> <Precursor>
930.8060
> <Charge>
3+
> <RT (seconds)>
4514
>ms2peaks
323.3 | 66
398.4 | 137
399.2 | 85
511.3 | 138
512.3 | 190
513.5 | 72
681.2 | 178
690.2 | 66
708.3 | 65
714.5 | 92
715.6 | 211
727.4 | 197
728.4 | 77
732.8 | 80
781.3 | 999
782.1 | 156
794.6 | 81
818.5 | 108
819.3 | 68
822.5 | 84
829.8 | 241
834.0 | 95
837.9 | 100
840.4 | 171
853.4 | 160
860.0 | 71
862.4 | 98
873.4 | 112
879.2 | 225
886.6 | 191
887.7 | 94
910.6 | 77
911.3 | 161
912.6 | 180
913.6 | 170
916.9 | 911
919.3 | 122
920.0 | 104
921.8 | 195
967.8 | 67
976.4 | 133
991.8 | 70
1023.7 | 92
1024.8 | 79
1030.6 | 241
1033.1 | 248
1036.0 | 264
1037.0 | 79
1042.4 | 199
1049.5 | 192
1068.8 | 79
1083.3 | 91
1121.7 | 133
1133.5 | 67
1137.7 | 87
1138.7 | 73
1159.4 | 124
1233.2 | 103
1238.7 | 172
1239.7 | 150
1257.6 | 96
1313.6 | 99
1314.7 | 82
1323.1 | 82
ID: EPNAREQVVQNLVNMEVLSQYAMK (90%)
Modifications: none
Monoisotopic mass: 2789.3840 Da
Precursor error: +4.3 ppm
Backbone bonds with an ion: 7 of 23
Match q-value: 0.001
From protein: peptidylprolyl isomerase (BAE30_05410, A0A1E7YXN6)
Taxon: Acidithiobacillus caldus
Order not fixed by the main ion series: E1-L12, N14-M15, E16-V17, S19-Q20, Y21-A22, M23-K24
Ions assigned: 727.4: y6, 512.3: y4, 840.4: y7, 976.4: b17^2+, 1313.6: y11, 1257.6: b22^2+, 1023.7: b9 or b18-18^2+, 822.5: y7-18, 1314.7: y11 M+1, 1068.8: y9, 728.4: y6 M+1, 513.5: y4 M+1, 1133.5: b10-18, 323.3: b3-18, 690.2: b12^2+

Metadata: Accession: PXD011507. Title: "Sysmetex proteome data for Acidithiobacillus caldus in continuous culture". The sample derives from Acidithiobacillus caldus. Sample conditions: strain: DSM 8584; genome: GCF_000175575.2; setting: axenic continuous culture, 38 °C; medium: Mackintosh basal salt medium with 5 mM potassium tetrathionate, pH 2.0. Proteins were subjected to digestion with trypsin. Which instrument and fragmentation? LTQ Orbitrap Elite and CID. MS2 resolution: low (0.5 m/z tolerance).